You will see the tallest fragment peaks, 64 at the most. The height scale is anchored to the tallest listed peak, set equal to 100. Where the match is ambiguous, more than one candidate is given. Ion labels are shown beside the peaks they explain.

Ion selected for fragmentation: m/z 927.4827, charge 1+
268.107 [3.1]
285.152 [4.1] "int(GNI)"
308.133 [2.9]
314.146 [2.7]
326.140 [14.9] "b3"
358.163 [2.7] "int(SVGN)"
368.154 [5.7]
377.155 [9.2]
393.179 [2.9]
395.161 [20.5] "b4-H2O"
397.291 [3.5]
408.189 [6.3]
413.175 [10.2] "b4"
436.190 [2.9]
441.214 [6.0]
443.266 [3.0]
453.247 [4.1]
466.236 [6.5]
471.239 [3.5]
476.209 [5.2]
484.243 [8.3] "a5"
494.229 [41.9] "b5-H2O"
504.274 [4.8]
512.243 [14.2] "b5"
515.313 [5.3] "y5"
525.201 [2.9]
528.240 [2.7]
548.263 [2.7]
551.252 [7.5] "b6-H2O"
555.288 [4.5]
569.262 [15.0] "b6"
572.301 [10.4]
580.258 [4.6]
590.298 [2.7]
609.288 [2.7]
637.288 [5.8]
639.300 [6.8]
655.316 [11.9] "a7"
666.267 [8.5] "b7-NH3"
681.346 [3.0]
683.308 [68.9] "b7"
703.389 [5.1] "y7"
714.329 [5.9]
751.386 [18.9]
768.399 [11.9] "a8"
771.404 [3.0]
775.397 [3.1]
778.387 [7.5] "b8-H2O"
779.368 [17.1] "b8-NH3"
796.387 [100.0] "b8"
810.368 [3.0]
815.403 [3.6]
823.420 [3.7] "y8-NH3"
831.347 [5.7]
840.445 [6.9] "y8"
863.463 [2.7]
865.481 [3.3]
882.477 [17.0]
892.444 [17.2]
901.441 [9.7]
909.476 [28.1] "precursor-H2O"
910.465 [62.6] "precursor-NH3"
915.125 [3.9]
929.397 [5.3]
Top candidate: SHTSVGNIL - 99%
Mods: none
Elemental formula: C39H66N12O14
Monoisotopic mass: 926.4821 Da
Matched intensity: 68%
Cleavages seen: 8 of 8
Stretches of unproven order: none

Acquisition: Species of origin: Homo sapiens. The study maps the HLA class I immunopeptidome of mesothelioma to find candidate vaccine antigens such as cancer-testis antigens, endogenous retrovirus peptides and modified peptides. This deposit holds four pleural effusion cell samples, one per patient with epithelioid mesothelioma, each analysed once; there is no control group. Sample details: material: pleural effusion cells; clinical group: epithelioid malignant pleural mesothelioma; extract: HLA class I peptides (W6/32 immunoprecipitation). Note that the peptides were measured with no protease digestion. MS instrument: Bruker Daltonics timsTOF series.